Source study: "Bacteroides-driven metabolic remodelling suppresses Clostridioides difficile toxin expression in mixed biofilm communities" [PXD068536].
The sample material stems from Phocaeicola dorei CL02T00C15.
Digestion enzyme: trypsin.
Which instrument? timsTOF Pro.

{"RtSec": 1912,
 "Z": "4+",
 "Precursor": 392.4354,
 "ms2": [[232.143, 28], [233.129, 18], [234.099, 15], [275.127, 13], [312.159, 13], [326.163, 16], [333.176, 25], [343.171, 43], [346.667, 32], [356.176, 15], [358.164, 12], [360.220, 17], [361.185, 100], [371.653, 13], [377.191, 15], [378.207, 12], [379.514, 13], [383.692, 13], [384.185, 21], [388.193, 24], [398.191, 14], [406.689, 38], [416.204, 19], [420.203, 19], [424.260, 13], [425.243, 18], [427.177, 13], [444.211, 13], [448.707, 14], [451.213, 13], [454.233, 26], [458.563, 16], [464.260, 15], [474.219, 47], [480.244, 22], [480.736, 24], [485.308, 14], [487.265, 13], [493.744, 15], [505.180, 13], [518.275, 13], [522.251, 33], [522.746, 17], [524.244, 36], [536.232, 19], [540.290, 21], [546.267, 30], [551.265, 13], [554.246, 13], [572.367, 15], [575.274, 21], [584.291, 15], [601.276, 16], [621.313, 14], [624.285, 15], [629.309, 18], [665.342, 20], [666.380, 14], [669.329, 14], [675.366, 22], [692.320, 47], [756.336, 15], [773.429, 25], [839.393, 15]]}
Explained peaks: 232.143 (y2); 361.185 (y3); 524.244 (y4); 575.274 (y9^2+); 692.320 (b6); 346.667 (b6^2+); 839.393 (b7); 420.203 (b7^2+); 493.744 (b8^2+); 522.251 (b9^2+); 343.171 (y3-H2O)
Proposed sequence: FAAQHHFFGYEGR, probability 0.99
Formula: C74H95N21O18 | Share of listed intensity explained: 29% | From protein: Pyrophosphate--fructose 6-phosphate 1-phosphotransferase (pfp, A0AB35C4Z3) | Taxon: Phocaeicola dorei | Neutral mass: 1565.712 Da